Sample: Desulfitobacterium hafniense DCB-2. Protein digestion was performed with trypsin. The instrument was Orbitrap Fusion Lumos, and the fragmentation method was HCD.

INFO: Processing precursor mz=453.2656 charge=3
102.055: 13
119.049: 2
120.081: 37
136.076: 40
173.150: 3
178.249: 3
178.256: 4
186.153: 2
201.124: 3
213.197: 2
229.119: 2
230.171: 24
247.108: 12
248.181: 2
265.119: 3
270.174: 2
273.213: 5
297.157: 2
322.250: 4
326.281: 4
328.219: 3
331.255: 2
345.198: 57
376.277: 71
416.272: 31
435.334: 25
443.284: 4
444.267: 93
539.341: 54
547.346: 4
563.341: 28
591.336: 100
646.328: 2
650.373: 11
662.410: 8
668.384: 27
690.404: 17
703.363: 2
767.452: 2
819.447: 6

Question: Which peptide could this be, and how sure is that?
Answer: [+229.1629]-DVFVEYK[+229.1629]
Certainty: 99%

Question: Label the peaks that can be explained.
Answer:
102.055: immonium E
120.081: immonium F
136.076: immonium Y
201.124: internal VE-CO
229.119: internal VE
230.171: tag ion
270.174: y2++
345.198: b1+
376.277: y1+
416.272: a2+
444.267: b2+
539.341: y2+
563.341: a3+
591.336: b3+
650.373: y3-H2O+
662.410: a4+
668.384: y3+
690.404: b4+
767.452: y4+
819.447: b5+

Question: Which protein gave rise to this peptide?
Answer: Cobyrinic acid ac-diamide synthase (Dhaf_2794, B8FX99), residues 78 to 84.

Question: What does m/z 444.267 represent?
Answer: Assignment for m/z 444.267: b2+, i.e. the first 2 residues (DV), charge 1+.